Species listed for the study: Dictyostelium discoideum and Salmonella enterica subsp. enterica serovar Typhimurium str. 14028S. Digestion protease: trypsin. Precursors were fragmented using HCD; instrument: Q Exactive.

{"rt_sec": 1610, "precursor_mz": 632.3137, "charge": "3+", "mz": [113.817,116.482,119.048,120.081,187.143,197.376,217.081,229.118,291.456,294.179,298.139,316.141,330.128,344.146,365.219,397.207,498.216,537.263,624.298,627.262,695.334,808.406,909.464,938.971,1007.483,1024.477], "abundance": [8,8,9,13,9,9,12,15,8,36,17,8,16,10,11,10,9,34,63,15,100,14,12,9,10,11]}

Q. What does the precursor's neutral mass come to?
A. 1893.919 Da [(m/z − 1.00728) × 3].

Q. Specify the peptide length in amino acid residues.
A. 18 amino acid residues.

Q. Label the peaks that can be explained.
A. [(294.179, "y2+ +FK"), (365.219, "y3+ +A"), (537.263, "y5+ +GD"), (624.298, "y6+ +S"), (695.334, "y7+ +A"), (808.406, "y8+ +I"), (909.464, "y9+ +T"), (1024.477, "y10+ +D"), (217.081, "b2+ +ES"), (298.139, "b3-H2O+"), (397.207, "b4-H2O+"), (627.262, "b6-H2O+"), (229.118, "int(DL)"), (330.128, "int(VDD)"), (344.146, "int(DDL)"), (120.081, "immonium F")]

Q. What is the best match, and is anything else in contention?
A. ESVVDDLLDTIASGDAFK
Probability correct: 99%
Other contenders: none found

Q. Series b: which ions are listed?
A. b2.

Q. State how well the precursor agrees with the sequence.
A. Computed m/z 632.3142, giving -0.8 ppm error.

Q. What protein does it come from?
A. Formin-A (forA, Q54WH2, Dictyostelium discoideum), residues 1181 to 1198.